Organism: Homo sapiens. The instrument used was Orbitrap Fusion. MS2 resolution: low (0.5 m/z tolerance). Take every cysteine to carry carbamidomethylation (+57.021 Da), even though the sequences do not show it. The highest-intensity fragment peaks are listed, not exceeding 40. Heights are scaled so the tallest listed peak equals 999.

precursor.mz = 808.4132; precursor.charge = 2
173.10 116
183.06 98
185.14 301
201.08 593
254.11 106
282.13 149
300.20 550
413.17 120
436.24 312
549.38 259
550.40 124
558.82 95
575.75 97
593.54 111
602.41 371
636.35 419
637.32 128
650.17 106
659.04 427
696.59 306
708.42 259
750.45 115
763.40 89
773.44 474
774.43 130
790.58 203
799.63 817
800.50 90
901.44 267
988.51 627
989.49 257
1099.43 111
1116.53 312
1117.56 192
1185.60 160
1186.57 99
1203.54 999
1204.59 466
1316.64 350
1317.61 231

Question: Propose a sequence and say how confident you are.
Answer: EAVLSQSQHSLGGHR(+10.01) (firm)

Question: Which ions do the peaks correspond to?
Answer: {"173.10": "a2", "183.06": "b2-H2O", "185.14": "y1", "201.08": "b2", "282.13": "b3-H2O", "300.20": "b3", "413.17": "b4", "436.24": "y4", "549.38": "y5", "550.40": "y5 M+1", "558.82": "y10++", "593.54": "y11-H2O++", "602.41": "y11++", "636.35": "y6", "637.32": "y6 M+1", "659.04": "y12++", "708.42": "y13++", "773.44": "y7", "774.43": "y7 M+1", "799.63": "p-H2O++", "901.44": "y8", "988.51": "y9", "989.49": "y9 M+1", "1116.53": "y10", "1117.56": "y10 M+1", "1185.60": "y11-H2O", "1203.54": "y11", "1204.59": "y11 M+1", "1316.64": "y12", "1317.61": "y12 M+1"}

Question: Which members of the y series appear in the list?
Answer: y1, y4, y5, y6, y7, y8, y9, y10, y11, y12 and y13.

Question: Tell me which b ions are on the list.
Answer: b2, b3 and b4.

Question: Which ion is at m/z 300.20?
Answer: Peak at m/z 300.20, assigned b3: the first 3 residues (EAV), charge 1+.

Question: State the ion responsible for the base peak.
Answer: m/z 1203.54, ion y11, the last 11 residues (SQSQHSLGGHR), charge 1+.